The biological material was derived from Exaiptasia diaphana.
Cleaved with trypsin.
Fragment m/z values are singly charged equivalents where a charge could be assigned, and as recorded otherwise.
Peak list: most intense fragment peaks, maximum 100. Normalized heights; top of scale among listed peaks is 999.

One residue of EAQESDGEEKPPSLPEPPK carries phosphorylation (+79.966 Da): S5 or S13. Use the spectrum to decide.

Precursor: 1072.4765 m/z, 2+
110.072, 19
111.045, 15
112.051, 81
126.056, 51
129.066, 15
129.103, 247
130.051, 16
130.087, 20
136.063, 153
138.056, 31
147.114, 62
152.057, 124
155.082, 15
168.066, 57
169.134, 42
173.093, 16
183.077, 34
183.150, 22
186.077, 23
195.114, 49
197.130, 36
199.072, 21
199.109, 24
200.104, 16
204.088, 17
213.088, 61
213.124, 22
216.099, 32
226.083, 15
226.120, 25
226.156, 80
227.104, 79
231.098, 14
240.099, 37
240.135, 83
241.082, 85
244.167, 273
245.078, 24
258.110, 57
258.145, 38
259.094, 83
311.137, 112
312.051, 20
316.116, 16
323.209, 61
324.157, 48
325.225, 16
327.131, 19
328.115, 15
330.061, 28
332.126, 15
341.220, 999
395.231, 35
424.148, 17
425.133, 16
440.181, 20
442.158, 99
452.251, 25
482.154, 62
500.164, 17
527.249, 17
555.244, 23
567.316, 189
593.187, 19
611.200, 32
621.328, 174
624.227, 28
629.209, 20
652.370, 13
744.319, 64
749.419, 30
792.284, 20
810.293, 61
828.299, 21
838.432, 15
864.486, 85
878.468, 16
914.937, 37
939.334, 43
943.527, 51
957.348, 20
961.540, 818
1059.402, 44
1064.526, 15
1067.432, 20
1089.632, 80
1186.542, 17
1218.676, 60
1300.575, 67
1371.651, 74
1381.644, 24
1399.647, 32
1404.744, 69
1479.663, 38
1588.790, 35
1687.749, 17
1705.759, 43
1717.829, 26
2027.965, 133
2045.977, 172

Position of the modification: S5. Written out: EAQES(ph)DGEEKPPSLPEPPK. A modification at S5 accounts for y8 at 864.486, y9 at 961.540 and y10 at 1089.632, whereas one at S13 does not.

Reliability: confident
Interpreted peaks:
341.22  y3
961.54  y9
244.17  y2
129.10  y1-H2O
567.32  y5
621.33  int PPSLPE
311.14  b3-H2O
241.08  int EE-H2O
864.49  y8
259.09  int EE
240.14  int EK-H2O
226.16  y2-H2O
1089.63  y10
227.10  int PE
1404.74  y13
147.11  y1
323.21  y3-H2O
1218.68  y11
258.11  int QE
943.53  y9-H2O
195.11  int PP
324.16  int PEP
1705.76  b16-H3PO4
258.15  int EK
1479.66  b14-H3PO4
240.10  int QE-H2O
395.23  int PPSL
1588.79  y15-H3PO4
183.08  b2-H2O
749.42  y7-H2O
1717.83  y16-H3PO4
452.25  y4-H2O
199.11  int PE-CO
828.30  b8-H3PO4
440.18  b4-H2O
130.09  y1-NH3
957.35  b9-H3PO4
173.09  a2
200.10  int AQ
316.12  int GEE
231.10  int EE-CO